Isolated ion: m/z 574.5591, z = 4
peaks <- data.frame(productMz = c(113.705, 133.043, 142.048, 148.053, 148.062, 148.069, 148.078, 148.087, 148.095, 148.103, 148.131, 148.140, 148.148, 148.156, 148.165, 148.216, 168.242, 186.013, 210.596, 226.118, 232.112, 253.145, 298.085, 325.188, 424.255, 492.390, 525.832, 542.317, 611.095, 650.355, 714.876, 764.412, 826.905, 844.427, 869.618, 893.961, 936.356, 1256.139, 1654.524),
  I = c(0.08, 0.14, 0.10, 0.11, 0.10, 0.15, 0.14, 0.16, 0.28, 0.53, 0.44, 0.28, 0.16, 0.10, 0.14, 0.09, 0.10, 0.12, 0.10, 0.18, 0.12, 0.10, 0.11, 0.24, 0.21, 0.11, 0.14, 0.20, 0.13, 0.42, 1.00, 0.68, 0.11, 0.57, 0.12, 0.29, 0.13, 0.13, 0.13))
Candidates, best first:
- IAPGAVVC[Carbamidomethyl]VESEIRGDVTIGPR (prob. 90%)
Modifications: carbamidomethylation on C8
Matched intensity: 47%
Cleavages seen: 6 of 21
Neutral mass: 2294.207 Da
Residues whose order the peaks leave open: I1-V6, S11-E12, I13-R22
Assigned peaks: 133.043: imm. C(cam) | 226.118: APG internal | 325.188: PGAV internal | 424.255: PGAVV internal | 542.317: y10^2+ | 650.355: y12^2+ | 714.876: y13^2+ | 764.412: y14^2+ | 844.427: y15^2+ | 893.961: y16^2+

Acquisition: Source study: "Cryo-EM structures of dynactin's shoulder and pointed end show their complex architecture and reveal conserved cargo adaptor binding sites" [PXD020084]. The sample under study is from Homo sapiens. Structural study of the dynactin complex combining cryo-EM with crosslinking mass spectrometry to build models of the shoulder and pointed end. Purified dynactin was crosslinked with BS3, digested, and crosslinked peptides were enriched by strong cation exchange and size exclusion chromatography fractionation before LC-MS/MS; crosslinks support subunit assignment. Sample conditions: run type: fraction series; material: purified dynactin complex from brain; treatment: BS3 crosslinking; dose: 1.5 mM BS3; time: 2 hours crosslinking at 4 °C; extract: strong cation exchange crosslink enrichment; fraction: SCX fractions 24-27. Cleavage enzyme: trypsin. Instrument: Orbitrap Fusion Lumos.